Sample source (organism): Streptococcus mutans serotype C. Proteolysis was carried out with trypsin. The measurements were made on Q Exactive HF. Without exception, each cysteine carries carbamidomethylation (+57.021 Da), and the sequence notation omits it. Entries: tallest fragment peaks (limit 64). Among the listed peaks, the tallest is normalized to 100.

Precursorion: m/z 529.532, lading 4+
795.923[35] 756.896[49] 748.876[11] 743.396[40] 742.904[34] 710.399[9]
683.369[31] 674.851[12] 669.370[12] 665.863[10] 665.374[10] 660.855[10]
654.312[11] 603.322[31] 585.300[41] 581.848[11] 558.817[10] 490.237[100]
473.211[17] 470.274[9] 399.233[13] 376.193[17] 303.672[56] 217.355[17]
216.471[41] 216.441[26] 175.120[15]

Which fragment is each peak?
- 175.12: y1
- 376.19: y3
- 490.24: y4
- 603.32: y5
- 558.82: y9²⁺
- 665.37: y11²⁺
- 399.23: b3
- 470.27: b4
- 585.30: b5
- 683.37: b12²⁺
- 756.90: b13²⁺
- 473.21: y4-NH3
- 654.31: b6-H2O
- 674.85: b12-NH3²⁺

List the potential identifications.
RIEADSNNVRPLFINNSR
Estimated probability: 99%
Alternatives: none

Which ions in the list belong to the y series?
y1, y3, y4, y5, y9 and y11.

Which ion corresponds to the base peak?
m/z 490.237 is identified as y4, representing the last 4 residues (NNSR), charge 1+.